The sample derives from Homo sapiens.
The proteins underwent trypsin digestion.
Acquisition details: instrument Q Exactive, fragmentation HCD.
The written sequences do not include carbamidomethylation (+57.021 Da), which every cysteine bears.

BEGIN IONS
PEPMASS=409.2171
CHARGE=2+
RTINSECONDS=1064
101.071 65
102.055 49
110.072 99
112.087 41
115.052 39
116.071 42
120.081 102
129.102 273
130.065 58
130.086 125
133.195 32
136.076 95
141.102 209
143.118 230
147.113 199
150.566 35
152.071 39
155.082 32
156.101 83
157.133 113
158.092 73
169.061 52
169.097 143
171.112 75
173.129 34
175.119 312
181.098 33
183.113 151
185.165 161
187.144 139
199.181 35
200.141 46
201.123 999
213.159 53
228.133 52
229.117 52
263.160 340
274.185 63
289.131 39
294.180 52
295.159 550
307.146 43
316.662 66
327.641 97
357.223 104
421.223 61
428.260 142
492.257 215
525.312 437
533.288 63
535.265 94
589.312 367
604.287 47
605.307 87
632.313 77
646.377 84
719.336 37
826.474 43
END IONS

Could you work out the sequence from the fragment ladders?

For the precursor at m/z 409.2171 in charge state 2+, the neutral mass is 816.420 Da.

y series, C-terminal end first, starting from the mass of water plus a proton (19.018):
y1 175.119: +156.101 = R
y2 274.185: +99.066 = V
y3 421.223: +147.038 = M(+15.99)
y4 492.257: +71.034 = A
y5 589.312: +97.055 = P
The whole peptide (MH+) lies 228.11 above the last y ion, matching maybe D + L/I, or E + V; order not shown

These steps get as far as <gap 228.11>PAM[Oxidation]VR, leaving the gaps open.

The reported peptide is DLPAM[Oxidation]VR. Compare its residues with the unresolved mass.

The gap of 228.11 is DL, calculated 228.111.
Whole peptide: calculated 816.416 Da, measured 816.420.

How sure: 0.98
Peak labels: a2 201.123 | y5++ 295.159 | y5-CH4SO 525.312 | y5 589.312 | y5-CH4SO++ 263.160 | y1 175.119 | y4 492.257 | y4-CH4SO 428.260 | y3-CH4SO 357.223 | y1-NH3 158.092 | y2 274.185 | y3 421.223 | b2 229.117 | Imm-R-NH3 112.087